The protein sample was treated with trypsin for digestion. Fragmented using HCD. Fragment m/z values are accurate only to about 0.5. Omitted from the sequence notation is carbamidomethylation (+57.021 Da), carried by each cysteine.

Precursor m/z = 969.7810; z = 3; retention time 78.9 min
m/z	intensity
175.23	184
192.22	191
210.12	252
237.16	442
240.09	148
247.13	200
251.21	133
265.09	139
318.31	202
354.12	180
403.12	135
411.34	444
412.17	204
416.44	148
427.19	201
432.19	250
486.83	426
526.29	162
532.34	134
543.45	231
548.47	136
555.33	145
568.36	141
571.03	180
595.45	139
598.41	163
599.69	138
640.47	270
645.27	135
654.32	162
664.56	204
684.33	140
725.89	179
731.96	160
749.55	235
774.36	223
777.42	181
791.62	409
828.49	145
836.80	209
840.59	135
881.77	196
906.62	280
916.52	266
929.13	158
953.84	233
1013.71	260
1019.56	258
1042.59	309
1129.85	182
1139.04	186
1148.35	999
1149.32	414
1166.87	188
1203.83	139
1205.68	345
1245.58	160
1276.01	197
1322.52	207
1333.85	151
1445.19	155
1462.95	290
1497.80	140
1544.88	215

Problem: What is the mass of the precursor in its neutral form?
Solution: That works out to 2906.321 Da: (m/z − 1.00728) × 3.

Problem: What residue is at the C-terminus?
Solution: R = arginine.

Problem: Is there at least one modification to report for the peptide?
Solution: No.

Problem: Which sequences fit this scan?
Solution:
#1 YTFSNPDEALHAVEQGEIDHQDHVR - 99%

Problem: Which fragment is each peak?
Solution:
y1 175.23
a2 237.16
b2-H2O 247.13
b2 265.09
y3 411.34
y4 526.29
y5 654.32
y12++ 731.96
y6-NH3 774.36
y6 791.62
y7 906.62
y8 1019.56
y20++ 1148.35
y10 1205.68
y23++ 1322.52
y11 1333.85
y12 1462.95